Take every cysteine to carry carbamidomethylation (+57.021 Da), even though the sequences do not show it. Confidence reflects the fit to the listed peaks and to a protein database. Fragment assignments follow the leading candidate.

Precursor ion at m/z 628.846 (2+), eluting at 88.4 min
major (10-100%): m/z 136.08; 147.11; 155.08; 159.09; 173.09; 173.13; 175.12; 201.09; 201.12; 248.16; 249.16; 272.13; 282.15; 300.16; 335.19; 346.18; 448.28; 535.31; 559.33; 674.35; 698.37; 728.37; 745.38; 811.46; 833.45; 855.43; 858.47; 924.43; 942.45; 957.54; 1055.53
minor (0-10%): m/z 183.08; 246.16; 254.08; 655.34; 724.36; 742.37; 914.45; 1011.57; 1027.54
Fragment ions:
175.12 y1+
246.16 y2+
674.35 y6+
745.38 y7+
858.47 y8+
957.54 y9+
201.09 b2+
300.16 b3+
698.37 b7+
811.46 b8+
183.08 b2-H2O+
282.15 b3-H2O+
173.09 a2+
Rank 1: EAVVLADLAEAR (confidence 0.99)
Monoisotopic mass: 1255.6772 Da
Explained intensity: 53%
Bond coverage: 9 of 11
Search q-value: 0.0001
Taxon: Bombyx mori
Neutral mass: 1255.677 Da
Looks chimeric with: AEAM[+15.9949]RPAQSILYSLSTK, charge 3, m/z 628.00; its peaks: y1+ 147.11, y2+ 248.16, b3+ 272.13, y3+ 335.19, y4+ 448.28, y5+ 535.31, y9+ 1011.57

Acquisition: The sample derives from Bombyx mori. Conditions of this sample: material: whole animal; time: egg, freshly laid (white); stage: egg. Peptides were produced with trypsin as the protease. The peptide ions were fragmented by HCD; the mass spectrometer was Orbitrap Exploris 480.